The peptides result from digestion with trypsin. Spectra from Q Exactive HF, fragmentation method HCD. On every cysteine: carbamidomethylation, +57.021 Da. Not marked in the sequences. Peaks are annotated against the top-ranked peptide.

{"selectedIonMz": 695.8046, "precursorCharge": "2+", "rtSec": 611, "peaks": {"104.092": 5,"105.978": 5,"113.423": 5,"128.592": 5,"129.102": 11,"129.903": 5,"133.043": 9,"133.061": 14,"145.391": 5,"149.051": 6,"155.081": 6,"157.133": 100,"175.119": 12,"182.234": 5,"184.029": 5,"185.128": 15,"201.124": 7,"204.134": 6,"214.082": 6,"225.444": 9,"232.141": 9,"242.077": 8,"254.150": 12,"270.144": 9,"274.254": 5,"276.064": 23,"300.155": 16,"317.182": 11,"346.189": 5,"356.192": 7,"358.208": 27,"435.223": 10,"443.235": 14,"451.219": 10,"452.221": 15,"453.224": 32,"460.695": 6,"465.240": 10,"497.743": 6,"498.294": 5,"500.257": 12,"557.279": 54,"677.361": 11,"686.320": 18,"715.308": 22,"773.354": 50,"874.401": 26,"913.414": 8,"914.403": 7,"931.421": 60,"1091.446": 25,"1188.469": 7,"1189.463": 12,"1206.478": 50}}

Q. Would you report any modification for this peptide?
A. No.

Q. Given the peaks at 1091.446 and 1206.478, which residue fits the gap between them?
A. gap=115.032; residue=aspartate (D); residue mass=115.027

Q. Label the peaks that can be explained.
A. 175.119: y1, 232.141: y2, 443.235: y4, 500.257: y5, 557.279: y6, 686.320: y7, 773.354: y8, 874.401: y9, 931.421: y10, 1091.446: y11, 1206.478: y12, 185.128: b2, 300.155: b3, 913.414: y10-H2O, 914.403: y10-NH3, 1188.469: y12-H2O, 1189.463: y12-NH3, 157.133: a2, 155.081: internal GP, 276.064: internal DC, 133.043: imm C(cam)

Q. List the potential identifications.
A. AIDCGTSEGGPNGR 0.99